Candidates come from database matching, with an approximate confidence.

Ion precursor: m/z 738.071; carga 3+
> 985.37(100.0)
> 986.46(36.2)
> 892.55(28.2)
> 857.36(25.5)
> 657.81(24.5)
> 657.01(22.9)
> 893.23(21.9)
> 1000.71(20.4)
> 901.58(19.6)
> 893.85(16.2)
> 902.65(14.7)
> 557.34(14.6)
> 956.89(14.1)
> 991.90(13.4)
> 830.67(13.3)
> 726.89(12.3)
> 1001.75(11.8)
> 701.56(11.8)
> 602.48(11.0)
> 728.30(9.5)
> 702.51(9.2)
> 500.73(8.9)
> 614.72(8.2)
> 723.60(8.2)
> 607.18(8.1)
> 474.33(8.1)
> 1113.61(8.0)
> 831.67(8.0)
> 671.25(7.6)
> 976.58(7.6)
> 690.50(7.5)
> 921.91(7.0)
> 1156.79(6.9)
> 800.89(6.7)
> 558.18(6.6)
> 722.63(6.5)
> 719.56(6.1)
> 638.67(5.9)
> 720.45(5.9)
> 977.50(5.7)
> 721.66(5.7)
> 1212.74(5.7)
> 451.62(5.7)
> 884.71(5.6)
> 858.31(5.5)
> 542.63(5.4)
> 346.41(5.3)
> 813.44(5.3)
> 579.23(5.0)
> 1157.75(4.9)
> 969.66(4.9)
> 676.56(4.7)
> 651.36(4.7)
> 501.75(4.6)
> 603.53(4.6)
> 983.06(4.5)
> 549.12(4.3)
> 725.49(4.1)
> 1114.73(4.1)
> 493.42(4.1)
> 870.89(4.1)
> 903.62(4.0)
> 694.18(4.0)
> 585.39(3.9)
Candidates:
* (cam)-SVGKANEELAGVVAEVQKNGR (0.70)
* none of these (0.30)
Measured neutral mass: 2211.191 Da
Fragment ions:
> 985.37(100.0) <y19^2>
> 986.46(36.2) <n/a>
> 892.55(28.2) <y17^2>
> 857.36(25.5) <y16^2>
> 657.81(24.5) <n/a>
> 657.01(22.9) <n/a>
> 893.23(21.9) <n/a>
> 1000.71(20.4) <y9>
> 901.58(19.6) <y8>
> 893.85(16.2) <n/a>
> 902.65(14.7) <n/a>
> 557.34(14.6) <b11^2>
> 956.89(14.1) <y18^2>
> 991.90(13.4) <n/a>
> 830.67(13.3) <y7>
> 726.89(12.3) <n/a>
> 1001.75(11.8) <y9 iso1>
> 701.56(11.8) <y6>
> 602.48(11.0) <y5>
> 728.30(9.5) <n/a>
> 702.51(9.2) <n/a>
> 500.73(8.9) <n/a>
> 614.72(8.2) <y12^2>
> 723.60(8.2) <n/a>
> 607.18(8.1) <b12^2>
> 474.33(8.1) <y4>
> 1113.61(8.0) <b11>
> 831.67(8.0) <y7 iso1>
> 671.25(7.6) <y13^2>
> 976.58(7.6) <n/a>
> 690.50(7.5) <n/a>
> 921.91(7.0) <n/a>
> 1156.79(6.9) <y11>
> 800.89(6.7) <n/a>
> 558.18(6.6) <n/a>
> 722.63(6.5) <n/a>
> 719.56(6.1) <n/a>
> 638.67(5.9) <n/a>
> 720.45(5.9) <n/a>
> 977.50(5.7) <n/a>
> 721.66(5.7) <n/a>
> 1212.74(5.7) <b12>
> 451.62(5.7) <n/a>
> 884.71(5.6) <n/a>
> 858.31(5.5) <n/a>
> 542.63(5.4) <n/a>
> 346.41(5.3) <y3>
> 813.44(5.3) <n/a>
> 579.23(5.0) <y11^2>
> 1157.75(4.9) <y11 iso1>
> 969.66(4.9) <n/a>
> 676.56(4.7) <n/a>
> 651.36(4.7) <n/a>
> 501.75(4.6) <n/a>
> 603.53(4.6) <y5 iso1>
> 983.06(4.5) <n/a>
> 549.12(4.3) <n/a>
> 725.49(4.1) <b7-18>
> 1114.73(4.1) <b11 iso1>
> 493.42(4.1) <b9^2>
> 870.89(4.1) <n/a>
> 903.62(4.0) <n/a>
> 694.18(4.0) <n/a>
> 585.39(3.9) <n/a>

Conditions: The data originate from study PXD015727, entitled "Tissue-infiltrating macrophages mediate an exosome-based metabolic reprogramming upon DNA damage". Taxon: Mus musculus. For digestion, trypsin was used. Measured on LTQ Orbitrap. The fragment scans are low resolution (about ±0.5 m/z).